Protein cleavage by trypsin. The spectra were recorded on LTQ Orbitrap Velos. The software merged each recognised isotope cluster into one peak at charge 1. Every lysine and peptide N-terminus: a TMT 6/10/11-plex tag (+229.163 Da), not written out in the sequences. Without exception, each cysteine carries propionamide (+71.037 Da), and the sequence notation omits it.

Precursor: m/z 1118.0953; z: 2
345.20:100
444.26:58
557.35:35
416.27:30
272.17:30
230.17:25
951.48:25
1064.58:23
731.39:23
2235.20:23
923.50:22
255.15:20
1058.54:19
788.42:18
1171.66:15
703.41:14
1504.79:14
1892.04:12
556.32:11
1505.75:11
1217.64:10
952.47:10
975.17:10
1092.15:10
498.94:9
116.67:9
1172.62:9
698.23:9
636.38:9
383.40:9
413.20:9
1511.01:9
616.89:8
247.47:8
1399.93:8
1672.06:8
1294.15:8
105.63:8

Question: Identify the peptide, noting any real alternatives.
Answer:
1) DVLCGYLLCTNIGNIPR | 99%

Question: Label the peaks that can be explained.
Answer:
- 230.17: cleaved tag
- 255.15: y2-NH3
- 272.17: y2
- 345.20: b1
- 416.27: a2
- 444.26: b2
- 556.32: y5
- 557.35: b3
- 731.39: b4
- 788.42: b5
- 951.48: b6
- 1058.54: y9
- 1064.58: b7
- 1504.79: y13